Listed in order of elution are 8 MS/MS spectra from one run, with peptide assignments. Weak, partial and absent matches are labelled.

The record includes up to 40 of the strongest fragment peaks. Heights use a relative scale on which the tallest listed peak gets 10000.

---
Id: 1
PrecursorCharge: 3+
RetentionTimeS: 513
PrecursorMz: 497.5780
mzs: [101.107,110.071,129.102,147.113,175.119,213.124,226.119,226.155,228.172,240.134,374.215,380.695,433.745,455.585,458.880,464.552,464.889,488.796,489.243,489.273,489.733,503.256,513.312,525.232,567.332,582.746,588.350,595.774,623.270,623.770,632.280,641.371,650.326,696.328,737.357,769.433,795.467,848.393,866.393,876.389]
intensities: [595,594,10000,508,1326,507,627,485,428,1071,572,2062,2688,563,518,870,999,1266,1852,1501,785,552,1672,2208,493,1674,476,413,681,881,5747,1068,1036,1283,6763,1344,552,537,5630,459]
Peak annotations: 175.119 (y1) | 380.695 (y5 2+) | 525.232 (y7 2+) | 582.746 (y8 2+) | 632.280 (y9 2+) | 696.328 (y10 2+) | 464.552 (y10 3+) | 228.172 (b2) | 623.270 (y9-H2O 2+) | 623.770 (y9-NH3 2+) | 213.124 (b4-NH3 2+) | 101.107 (K immonium) | 110.071 (H immonium) | 464.889 (y10 3+ isotope)
Match: VKVDC[Propionamide]DHYRER
How sure: leaning, 75%
Other possibilities: something else [doubtful, 25%]

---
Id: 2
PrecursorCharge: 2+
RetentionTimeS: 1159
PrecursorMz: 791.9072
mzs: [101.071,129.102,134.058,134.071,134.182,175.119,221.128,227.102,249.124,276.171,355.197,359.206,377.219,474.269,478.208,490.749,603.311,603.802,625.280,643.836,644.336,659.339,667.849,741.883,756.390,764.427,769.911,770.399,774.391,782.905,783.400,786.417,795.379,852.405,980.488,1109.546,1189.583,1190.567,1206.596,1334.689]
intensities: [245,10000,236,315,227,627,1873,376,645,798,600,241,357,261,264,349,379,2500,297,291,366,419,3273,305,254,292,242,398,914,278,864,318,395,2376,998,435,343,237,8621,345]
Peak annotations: 175.119 (y1) | 478.208 (y3) | 625.280 (y4) | 795.379 (y6) | 852.405 (y7) | 980.488 (y8) | 490.749 (y8 2+) | 1109.546 (y9) | 1206.596 (y10) | 603.802 (y10 2+) | 1334.689 (y11) | 667.849 (y11 2+) | 249.124 (b2) | 377.219 (b3) | 474.269 (b4) | 603.311 (b5) | 1189.583 (y10-NH3) | 659.339 (y11-NH3 2+) | 359.206 (b3-H2O) | 221.128 (a2) | 782.905 (p-H2O 2+) | 783.400 (p-NH3 2+) | 227.102 (internal PE) | 276.171 (internal FK) | 355.197 (internal KPE)
Match: TFKPEKGGLFC[Propionamide]ER
How sure: leaning, 75%
Other possibilities: something else [doubtful, 25%]

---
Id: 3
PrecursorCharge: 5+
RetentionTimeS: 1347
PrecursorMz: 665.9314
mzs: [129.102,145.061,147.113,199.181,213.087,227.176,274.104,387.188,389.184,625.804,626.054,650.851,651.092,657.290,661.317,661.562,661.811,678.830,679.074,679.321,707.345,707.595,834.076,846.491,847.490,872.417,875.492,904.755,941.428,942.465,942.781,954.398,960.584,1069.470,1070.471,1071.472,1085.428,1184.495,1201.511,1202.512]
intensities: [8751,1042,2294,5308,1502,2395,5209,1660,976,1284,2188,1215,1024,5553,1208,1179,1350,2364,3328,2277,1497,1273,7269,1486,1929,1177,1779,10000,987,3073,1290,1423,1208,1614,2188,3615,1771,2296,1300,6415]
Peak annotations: 147.113 (y1) | 834.076 (y24 3+) | 872.417 (y25 3+) | 904.755 (y26 3+) | 942.465 (y27 3+) | 227.176 (b2) | 129.102 (y1-H2O) | 199.181 (a2) | 274.104 (internal SGE) | 387.188 (internal EKE)
Match: ILSGELPDPDAVRPAEAEKEGASGESGTEREK via the M+1 peak
How sure: tentative, 60%
Other possibilities: something else [tentative, 40%]

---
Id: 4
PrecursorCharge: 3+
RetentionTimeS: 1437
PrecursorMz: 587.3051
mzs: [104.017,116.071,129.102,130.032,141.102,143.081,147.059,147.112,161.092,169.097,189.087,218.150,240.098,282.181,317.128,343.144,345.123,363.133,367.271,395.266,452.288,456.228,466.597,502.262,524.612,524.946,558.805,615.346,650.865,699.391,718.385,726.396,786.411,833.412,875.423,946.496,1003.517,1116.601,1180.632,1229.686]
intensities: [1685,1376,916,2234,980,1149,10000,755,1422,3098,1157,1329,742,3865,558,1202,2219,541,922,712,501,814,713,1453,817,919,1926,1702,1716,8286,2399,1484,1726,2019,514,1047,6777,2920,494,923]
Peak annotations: 147.112 (y1) | 218.150 (y2) | 718.385 (y7) | 833.412 (y8) | 946.496 (y9) | 1003.517 (y10) | 502.262 (y10 2+) | 1116.601 (y11) | 558.805 (y11 2+) | 1229.686 (y12) | 615.346 (y12 2+) | 650.865 (y13 2+) | 699.391 (y14 2+) | 466.597 (y14 3+) | 786.411 (y15 2+) | 524.612 (y15 3+) | 189.087 (b2) | 363.133 (b3) | 129.102 (y1-H2O) | 345.123 (b3-H2O) | 161.092 (a2) | 141.102 (internal PA-CO) | 169.097 (internal PA) | 282.181 (internal PAL) | 343.144 (internal C[Propionamide]PA) | 395.266 (internal PALI) | 452.288 (internal PALIG) | 456.228 (internal C[Propionamide]PAL) | 524.946 (y15 3+ isotope)
Match: STC[Propionamide]PALIGLDGARSEAK
How sure: fairly confident, 90%
Mods: propionamide on C3
Chemical formula: C73H126N22O26S
Monoisotopic mass: 1758.8934 Da
Intensity explained: 72%
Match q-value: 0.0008
Protein's organism: Akkermansia muciniphila
Residues the ladder does not order: S1-T2, G11-E15

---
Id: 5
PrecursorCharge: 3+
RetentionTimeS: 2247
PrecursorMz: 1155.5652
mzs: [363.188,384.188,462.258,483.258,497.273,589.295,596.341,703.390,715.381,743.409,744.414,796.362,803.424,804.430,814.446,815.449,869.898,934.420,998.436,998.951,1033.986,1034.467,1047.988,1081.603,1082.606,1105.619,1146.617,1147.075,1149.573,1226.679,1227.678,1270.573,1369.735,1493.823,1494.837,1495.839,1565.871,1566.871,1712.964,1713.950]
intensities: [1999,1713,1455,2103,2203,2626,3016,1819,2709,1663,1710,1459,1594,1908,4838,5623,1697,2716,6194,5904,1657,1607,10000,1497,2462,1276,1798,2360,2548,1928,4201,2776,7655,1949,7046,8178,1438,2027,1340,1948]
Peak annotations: 363.188 (y3) | 462.258 (y4) | 1369.735 (y12) | 1270.573 (b12) | 796.362 (b15 2+) | 869.898 (b16 2+) | 934.420 (b17 2+) | 1047.988 (b19 2+)
Match: TLSSGRASYSMEPSHFEQVPQNLVDQIVSEK via the M+1 peak
How sure: fairly confident, 90%
Mods: none
Chemical formula: C149H235N41O52S
Monoisotopic mass: 3462.6725 Da
Intensity explained: 25%
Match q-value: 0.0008
Protein's organism: Akkermansia muciniphila
Residues the ladder does not order: T1-E12, P13-H15, Q18-V19, P20-I27, S29-K31

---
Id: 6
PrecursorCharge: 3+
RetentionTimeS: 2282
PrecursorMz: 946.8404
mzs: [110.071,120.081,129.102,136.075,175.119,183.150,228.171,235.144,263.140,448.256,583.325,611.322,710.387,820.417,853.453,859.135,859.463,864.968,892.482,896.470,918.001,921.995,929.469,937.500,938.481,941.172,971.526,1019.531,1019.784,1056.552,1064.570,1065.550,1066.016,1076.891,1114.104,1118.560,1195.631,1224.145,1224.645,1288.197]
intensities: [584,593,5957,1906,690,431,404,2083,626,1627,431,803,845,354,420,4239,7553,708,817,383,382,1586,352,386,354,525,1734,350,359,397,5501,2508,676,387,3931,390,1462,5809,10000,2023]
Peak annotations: 175.119 (y1) | 864.968 (y15 2+) | 921.995 (y16 2+) | 971.526 (y17 2+) | 1064.570 (y18 2+) | 1114.104 (y19 2+) | 1195.631 (y20 2+) | 1224.145 (y21 2+) | 1288.197 (y22 2+) | 859.135 (y22 3+) | 263.140 (b2) | 448.256 (b4) | 611.322 (b5) | 710.387 (b6) | 896.470 (b7) | 1019.531 (b17-NH3 2+) | 235.144 (a2) | 583.325 (a5) | 228.171 (internal VK) | 136.075 (Y immonium) | 859.463 (y22 3+ isotope) | 1224.645 (y21 2+ isotope)
Match: YVKGYVWVNGINVGRYWNVGPQLR via the M+1 peak
How sure: fairly confident, 90%
Mods: none
Chemical formula: C134H197N37O32
Monoisotopic mass: 2836.4925 Da
Intensity explained: 78%
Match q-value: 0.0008
Protein's organism: Akkermansia muciniphila
Residues the ladder does not order: Y1-V2, G10-L23

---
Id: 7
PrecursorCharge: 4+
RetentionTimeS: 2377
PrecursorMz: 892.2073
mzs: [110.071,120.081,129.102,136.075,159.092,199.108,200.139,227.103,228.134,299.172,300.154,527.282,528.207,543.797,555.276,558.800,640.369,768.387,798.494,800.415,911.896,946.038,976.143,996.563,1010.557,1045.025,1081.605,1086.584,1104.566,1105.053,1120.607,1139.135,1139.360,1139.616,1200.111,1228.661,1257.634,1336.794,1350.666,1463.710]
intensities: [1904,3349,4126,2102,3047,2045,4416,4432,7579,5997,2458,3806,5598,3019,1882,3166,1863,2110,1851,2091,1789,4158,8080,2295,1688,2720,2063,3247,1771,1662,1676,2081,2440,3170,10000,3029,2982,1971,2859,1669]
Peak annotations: 1010.557 (y9) | 1200.111 (y22 2+) | 800.415 (y22 3+) | 1257.634 (y23 2+) | 1350.666 (y24 2+) | 1463.710 (y26 2+) | 976.143 (y26 3+) | 228.134 (b2) | 299.172 (b3) | 527.282 (b5) | 640.369 (b6) | 129.102 (y1-H2O) | 200.139 (a2) | 199.108 (internal PT) | 227.103 (internal PE) | 300.154 (internal ALD) | 528.207 (internal PEWD) | 110.071 (H immonium) | 159.092 (W immonium)
Match: NLALDLPEWDPTLCIQC[Propionamide]GKCTAVCPHAVIRSK
How sure: doubtful, 30%
Other possibilities: something else [leaning, 70%]

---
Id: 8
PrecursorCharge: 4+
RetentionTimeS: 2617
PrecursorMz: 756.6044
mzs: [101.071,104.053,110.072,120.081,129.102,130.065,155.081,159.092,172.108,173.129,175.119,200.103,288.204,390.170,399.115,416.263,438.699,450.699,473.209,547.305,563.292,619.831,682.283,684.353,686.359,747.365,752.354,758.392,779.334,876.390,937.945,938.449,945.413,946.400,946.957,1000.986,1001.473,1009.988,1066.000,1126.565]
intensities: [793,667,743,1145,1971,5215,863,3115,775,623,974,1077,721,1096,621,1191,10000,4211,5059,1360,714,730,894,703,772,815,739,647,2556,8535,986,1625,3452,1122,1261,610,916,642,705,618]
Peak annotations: none
Match: unknown

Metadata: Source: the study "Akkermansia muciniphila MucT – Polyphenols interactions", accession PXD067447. The biological source of the sample is Akkermansia muciniphila ATCC BAA-835. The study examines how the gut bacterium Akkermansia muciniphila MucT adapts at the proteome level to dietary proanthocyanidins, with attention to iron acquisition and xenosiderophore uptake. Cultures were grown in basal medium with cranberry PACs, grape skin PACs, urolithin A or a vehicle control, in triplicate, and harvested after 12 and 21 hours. Sample conditions: strain: MucT (ATCC BAA-835); material: cells; medium: basal medium; treatment: vehicle control; time: 21 h. Digestion of the proteins employed trypsin. Run on Orbitrap Exploris 480, fragmented with HCD.